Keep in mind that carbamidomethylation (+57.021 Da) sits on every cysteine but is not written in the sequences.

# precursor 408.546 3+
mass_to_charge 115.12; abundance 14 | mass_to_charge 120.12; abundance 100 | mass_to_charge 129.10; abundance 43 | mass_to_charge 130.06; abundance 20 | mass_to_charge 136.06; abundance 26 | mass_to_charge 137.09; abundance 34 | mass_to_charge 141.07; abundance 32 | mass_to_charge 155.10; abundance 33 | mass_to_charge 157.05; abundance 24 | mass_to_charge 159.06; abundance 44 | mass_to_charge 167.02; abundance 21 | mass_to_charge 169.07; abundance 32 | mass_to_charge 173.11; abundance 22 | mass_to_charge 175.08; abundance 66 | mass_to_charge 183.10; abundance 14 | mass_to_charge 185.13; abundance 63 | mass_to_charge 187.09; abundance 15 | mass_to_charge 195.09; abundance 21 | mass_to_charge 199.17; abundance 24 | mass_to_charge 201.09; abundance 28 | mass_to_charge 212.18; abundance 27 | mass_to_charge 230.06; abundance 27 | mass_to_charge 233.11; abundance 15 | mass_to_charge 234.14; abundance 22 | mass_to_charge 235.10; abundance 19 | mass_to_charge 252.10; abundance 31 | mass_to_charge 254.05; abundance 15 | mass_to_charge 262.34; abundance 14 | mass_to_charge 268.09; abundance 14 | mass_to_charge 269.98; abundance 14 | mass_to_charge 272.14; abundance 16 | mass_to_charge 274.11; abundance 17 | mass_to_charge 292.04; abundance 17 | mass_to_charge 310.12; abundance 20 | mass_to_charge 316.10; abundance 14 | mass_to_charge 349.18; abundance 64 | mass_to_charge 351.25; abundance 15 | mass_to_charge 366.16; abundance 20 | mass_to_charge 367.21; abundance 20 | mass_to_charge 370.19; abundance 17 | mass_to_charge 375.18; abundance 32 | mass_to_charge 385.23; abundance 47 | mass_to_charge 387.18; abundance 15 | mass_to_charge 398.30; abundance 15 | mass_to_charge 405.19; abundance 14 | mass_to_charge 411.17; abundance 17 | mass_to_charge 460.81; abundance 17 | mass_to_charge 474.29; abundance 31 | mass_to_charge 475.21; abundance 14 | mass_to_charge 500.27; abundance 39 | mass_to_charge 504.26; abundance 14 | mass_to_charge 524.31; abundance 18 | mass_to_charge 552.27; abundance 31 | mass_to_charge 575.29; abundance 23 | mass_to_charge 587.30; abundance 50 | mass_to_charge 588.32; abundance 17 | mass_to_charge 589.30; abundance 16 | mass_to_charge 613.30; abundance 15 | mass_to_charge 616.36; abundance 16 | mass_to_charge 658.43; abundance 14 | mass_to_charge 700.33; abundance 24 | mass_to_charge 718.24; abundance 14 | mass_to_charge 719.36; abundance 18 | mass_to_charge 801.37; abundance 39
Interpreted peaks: 185.13 is y1 +R(+10), 272.14 is y2 +S, 385.23 is y3 +L, 500.27 is y4 +D, 587.30 is y5 +S, 700.33 is y6 +I, 801.37 is y7 +T, 212.18 is b4++, 524.31 is b5 +T, 268.09 is b3-H2O, 405.19 is b4-H2O, 201.09 is a2, 588.32 is y5 isotope
Putative peptide: LDGHTISDLSR(+10)
Posterior probability: 0.99
Molecular formula: C44[13C]6H84N12[15N]4O19
Intensity explained: 24%
Bonds covered: 7 of 10
Protein: Myb-related protein B (MYBL2, P10244)
Order not fixed by the main ion series: L1-H4

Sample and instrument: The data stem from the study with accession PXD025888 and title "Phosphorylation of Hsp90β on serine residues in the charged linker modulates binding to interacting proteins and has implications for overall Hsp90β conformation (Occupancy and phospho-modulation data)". Taxon: Homo sapiens. Instrument of acquisition: Orbitrap Fusion. MS2 resolution: low (0.5 m/z tolerance).